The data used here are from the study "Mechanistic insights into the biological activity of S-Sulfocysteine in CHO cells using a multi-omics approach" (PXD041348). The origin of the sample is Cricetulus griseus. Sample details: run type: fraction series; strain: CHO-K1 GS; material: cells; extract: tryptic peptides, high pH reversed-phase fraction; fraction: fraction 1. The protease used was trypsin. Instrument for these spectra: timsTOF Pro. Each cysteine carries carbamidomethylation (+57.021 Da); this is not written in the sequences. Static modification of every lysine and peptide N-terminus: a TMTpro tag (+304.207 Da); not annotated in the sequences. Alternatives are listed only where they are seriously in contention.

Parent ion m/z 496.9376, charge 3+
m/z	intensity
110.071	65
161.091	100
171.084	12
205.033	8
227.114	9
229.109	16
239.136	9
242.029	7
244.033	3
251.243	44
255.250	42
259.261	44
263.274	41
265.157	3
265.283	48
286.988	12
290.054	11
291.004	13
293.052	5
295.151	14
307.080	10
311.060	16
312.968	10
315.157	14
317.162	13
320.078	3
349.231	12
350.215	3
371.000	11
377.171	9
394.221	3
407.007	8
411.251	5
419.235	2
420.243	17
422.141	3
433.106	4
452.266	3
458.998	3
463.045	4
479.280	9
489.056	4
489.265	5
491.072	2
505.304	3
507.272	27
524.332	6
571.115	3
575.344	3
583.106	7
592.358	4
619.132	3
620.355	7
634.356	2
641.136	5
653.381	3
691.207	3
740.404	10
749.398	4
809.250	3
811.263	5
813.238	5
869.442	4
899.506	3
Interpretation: DSIESELVHR (prob. 0.99)
PTMs: only the fixed ones
Chemical formula: C57[13C]7H106N16[15N]2O22
Bond coverage: 7 of 9
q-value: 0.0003
Labelled peaks: 110.07 imm(H), 295.15 y2-NH3, 394.22 y3-NH3, 411.25 y3, 420.24 b1, 479.28 a2, 489.27 b2-H2O, 507.27 b2, 524.33 y4, 592.36 a3, 620.36 b3, 653.38 y5, 740.40 y6, 749.40 b4, 869.44 y7